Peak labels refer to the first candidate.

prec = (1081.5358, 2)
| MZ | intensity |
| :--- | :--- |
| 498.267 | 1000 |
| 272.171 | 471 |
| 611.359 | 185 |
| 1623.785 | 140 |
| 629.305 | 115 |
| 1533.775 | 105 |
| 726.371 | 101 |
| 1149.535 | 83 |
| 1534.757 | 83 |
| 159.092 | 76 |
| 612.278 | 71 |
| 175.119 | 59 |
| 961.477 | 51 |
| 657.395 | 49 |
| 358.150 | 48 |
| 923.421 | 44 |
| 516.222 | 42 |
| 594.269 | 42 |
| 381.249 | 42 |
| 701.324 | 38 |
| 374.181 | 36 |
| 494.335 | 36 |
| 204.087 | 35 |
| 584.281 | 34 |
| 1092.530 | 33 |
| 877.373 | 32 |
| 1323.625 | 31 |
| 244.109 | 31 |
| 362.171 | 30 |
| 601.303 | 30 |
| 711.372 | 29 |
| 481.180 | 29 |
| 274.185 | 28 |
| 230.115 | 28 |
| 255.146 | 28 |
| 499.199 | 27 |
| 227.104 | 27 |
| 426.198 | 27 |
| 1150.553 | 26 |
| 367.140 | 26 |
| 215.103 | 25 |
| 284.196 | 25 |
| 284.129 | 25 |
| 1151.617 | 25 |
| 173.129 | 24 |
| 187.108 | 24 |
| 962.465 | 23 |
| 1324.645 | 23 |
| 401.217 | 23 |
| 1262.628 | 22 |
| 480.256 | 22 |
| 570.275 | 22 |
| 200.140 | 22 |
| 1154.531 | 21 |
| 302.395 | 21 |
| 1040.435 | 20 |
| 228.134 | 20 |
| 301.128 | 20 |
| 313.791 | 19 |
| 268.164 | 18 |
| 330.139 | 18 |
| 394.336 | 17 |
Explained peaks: {"Imm-W": 159.092, "y1": 175.119, "int(NI-CO)": 200.140, "int(PE)": 227.104, "int(NI)": 228.134, "int(GW)": 244.109, "y2-NH3": 255.146, "int(PIG)": 268.164, "y2": 272.171, "int(IGL)": 284.196, "int(WN)": 301.128, "int(GWN)": 358.150, "int(IPIG)": 381.249, "y3": 401.217, "y4-H2O": 480.256, "int(PIGLL)": 494.335, "y4": 498.267, "b5-NH3": 499.199, "b5": 516.222, "y5": 611.359, "b6-NH3": 612.278, "b6": 629.305, "int(PIGLLY)": 657.395, "y7": 877.373, "y8": 1040.435, "y11": 1323.625, "y13": 1533.775}
Hits: {"SAGWNIPIGLLYC(+47.98)DLPEPR": "90%"}
Modifications: trioxidation on C13
Elemental formula: C97H148N24O30S
Calculated monoisotopic mass: 2161.0514 Da
Intensity explained: 67%

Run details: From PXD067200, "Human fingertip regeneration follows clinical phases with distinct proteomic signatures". Species: Homo sapiens. Digestion of the proteins employed trypsin. Instrument of acquisition: Q Exactive HF.